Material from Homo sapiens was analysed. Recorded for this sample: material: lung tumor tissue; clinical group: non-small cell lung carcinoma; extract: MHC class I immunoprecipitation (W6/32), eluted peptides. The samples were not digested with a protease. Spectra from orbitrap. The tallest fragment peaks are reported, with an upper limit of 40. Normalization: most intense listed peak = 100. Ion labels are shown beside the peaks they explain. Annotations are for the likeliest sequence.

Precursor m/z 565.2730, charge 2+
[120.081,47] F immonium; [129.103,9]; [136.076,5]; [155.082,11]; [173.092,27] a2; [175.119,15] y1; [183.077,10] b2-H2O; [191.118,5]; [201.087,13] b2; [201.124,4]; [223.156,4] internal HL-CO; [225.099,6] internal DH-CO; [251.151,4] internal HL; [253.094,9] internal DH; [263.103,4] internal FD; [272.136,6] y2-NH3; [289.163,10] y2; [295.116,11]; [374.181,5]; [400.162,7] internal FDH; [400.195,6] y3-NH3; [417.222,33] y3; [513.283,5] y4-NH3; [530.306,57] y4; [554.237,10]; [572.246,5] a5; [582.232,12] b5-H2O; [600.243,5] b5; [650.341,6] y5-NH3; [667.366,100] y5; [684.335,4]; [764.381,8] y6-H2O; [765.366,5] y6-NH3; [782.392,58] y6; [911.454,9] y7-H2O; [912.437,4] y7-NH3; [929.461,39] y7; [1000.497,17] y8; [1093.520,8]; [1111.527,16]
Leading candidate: EAFDHLQNR
Estimated confidence: 99%
Mods: none; Precursor error: +0.2 ppm; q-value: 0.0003; Species: Homo sapiens; Residues the ladder does not order: none